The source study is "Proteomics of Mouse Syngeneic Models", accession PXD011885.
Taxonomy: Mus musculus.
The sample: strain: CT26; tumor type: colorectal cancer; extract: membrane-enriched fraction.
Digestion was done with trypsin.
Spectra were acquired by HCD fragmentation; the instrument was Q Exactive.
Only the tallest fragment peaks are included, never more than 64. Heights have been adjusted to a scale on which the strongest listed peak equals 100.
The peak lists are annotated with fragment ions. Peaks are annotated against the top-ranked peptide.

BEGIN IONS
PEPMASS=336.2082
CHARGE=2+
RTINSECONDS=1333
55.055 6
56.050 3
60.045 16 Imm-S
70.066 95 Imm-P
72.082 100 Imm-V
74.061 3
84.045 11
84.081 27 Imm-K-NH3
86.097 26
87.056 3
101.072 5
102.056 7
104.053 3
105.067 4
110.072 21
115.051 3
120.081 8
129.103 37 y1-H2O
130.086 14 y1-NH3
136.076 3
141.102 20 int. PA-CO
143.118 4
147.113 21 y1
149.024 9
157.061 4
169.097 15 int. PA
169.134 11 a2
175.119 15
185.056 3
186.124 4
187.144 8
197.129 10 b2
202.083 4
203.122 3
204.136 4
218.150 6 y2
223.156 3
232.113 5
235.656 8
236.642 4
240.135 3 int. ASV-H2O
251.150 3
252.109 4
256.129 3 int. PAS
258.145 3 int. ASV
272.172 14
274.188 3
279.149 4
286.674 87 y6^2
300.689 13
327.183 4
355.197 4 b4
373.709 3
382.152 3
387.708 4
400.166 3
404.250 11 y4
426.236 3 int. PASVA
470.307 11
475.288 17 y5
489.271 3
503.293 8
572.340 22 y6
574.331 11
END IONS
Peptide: VPASVAK
Match probability: 98%
Alternative assignments: none found
Chemical formula: C30H54N8O9 | Calculated monoisotopic mass: 670.4014 Da | Precursor mass error: +0.7 ppm | Backbone bonds with an ion: 6 of 6 | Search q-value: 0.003 | Protein's organism: Mus musculus | Precursor neutral mass: 670.402 Da | Order not fixed by the main ion series: none